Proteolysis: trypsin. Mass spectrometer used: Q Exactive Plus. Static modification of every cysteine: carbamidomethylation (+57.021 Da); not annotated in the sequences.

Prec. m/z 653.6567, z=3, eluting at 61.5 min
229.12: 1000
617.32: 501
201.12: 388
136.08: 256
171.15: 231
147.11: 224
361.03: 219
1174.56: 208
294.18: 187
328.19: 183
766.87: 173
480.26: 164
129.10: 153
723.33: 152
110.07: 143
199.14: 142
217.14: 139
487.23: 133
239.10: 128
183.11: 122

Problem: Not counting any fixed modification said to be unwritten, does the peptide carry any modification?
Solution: No, none.

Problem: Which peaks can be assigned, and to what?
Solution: 110.07 -> imm H | 129.10 -> y1-H2O | 147.11 -> y1 | 171.15 -> internal-VV-CO | 199.14 -> internal-VV | 201.12 -> a2 | 229.12 -> b2 | 294.18 -> y2 | 328.19 -> b3 | 480.26 -> y3 | 617.32 -> y4 | 766.87 -> y13 2+ | 1174.56 -> y9

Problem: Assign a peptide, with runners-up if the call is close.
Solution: IDVVAASETDNQVHWFK
Posterior probability: 99%
Next best: nothing close

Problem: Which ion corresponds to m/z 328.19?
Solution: The peak at m/z 328.19 is assigned to b3, which represents the first 3 residues (IDV), charge 1+.